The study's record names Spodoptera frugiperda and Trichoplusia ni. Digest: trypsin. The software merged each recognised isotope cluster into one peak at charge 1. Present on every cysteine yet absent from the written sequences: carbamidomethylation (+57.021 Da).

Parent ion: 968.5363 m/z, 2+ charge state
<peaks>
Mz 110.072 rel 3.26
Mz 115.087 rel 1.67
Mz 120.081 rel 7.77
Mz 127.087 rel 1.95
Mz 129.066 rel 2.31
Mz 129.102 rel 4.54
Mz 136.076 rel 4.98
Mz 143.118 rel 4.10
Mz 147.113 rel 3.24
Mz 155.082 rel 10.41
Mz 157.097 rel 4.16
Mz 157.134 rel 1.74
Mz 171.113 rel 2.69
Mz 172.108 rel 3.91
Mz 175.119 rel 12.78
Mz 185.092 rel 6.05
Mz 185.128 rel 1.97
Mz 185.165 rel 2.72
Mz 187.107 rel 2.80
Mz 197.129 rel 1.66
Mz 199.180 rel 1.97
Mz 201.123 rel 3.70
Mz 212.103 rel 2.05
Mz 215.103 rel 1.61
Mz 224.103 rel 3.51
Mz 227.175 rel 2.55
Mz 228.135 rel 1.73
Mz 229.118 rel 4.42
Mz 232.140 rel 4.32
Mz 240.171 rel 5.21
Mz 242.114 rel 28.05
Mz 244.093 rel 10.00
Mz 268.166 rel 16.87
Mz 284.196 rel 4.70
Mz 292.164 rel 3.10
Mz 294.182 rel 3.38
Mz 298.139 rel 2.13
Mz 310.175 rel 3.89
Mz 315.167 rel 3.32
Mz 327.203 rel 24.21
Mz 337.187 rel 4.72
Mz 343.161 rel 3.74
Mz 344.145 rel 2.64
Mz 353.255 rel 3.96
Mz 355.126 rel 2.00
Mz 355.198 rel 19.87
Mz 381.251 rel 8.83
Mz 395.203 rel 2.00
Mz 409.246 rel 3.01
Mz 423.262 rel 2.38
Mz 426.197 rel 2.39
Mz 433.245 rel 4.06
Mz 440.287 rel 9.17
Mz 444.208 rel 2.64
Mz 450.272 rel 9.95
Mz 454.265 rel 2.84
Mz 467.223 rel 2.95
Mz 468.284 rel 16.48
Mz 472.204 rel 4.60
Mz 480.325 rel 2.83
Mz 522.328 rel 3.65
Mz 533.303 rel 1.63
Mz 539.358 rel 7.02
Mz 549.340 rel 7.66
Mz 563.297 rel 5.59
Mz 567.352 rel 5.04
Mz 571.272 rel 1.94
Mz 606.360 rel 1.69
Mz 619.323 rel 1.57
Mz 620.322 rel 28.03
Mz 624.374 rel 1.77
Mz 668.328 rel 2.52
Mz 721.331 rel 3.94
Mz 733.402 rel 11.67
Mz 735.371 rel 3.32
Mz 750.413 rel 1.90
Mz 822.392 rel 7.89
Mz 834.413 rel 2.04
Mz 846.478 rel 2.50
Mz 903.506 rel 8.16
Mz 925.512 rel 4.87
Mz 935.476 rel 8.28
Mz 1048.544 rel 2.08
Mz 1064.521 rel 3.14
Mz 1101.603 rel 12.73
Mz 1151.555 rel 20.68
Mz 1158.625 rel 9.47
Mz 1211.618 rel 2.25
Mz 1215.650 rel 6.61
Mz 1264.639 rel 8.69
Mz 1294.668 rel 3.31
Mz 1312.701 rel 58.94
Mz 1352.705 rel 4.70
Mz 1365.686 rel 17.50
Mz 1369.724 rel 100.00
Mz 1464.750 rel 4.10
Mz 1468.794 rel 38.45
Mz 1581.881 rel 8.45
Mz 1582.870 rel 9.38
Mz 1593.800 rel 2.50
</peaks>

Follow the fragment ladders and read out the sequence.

In neutral form, the 2+ precursor at m/z 968.5363 has a mass of 1935.058 Da.

y ions: C-terminus first, starting mass water plus a proton (19.018):
y1 175.119: +156.101 = R
y2 232.140: +57.021 = G
y3 395.203: +163.063 = Y
y5 563.297: +168.094 = maybe A + P; order not shown
y6 620.322: +57.025 = G
y7 733.402: +113.080 = L/I
y8 846.478: +113.076 = L/I
y9 903.506: +57.028 = G
y11 1101.603: +198.097 = maybe P + T; order not shown
y12 1158.625: +57.022 = G
y13 1215.650: +57.025 = G
y14 1312.701: +97.051 = P
y15 1369.724: +57.023 = G
y16 1468.794: +99.070 = V
y17 1581.881: +113.087 = L/I
Taking the last y ion from MH+ leaves 354.18 = residues not identified by this step

b ladder (N-terminus first), start = proton (1.007):
b2 185.092: +184.085 = maybe P + S; order not shown
b3 242.114: +57.022 = G
b4 355.198: +113.084 = L/I
b5 468.284: +113.086 = L/I
b6 567.352: +99.068 = V
b7 624.374: +57.022 = G

These steps get as far as <184.085>GLLVGPGG<198.097>GLLG<168.094>YGR, leaving the gaps open. Read L as L or I.

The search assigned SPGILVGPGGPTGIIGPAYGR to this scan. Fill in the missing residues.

184.085: SP, 184.085 by calculation
198.097: PT, 198.100 by calculation
168.094: PA, 168.090 by calculation
Calculated mass 1935.058 Da; observed 1935.058 Da.

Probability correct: 0.99
What each peak is:
int(PG-28)	127.087
immonium Y	136.076
int(GI-28)	143.118
int(PG)	155.082
a2	157.097
int(GI)	171.113
y1	175.119
b2	185.092
int(IL-28)	199.180
int(GPG)	212.103
b3-18	224.103
int(IL)	227.175
y2	232.140
b3	242.114
int(PGI)	268.166
int(GIL)	284.196
a4	327.203
b4-18	337.187
b4	355.198
int(PGIL)	381.251
y3	395.203
a5	440.287
b5-18	450.272
int(PGGPTG)	467.223
b5	468.284
a6	539.358
b6-18	549.340
y5	563.297
b6	567.352
b7-18	606.360
y6	620.322
b7	624.374
y7	733.402
y8	846.478
y9	903.506
y11	1101.603
y12	1158.625
y13	1215.650
y14	1312.701
y15-17	1352.705
y15	1369.724
y16	1468.794
y17	1581.881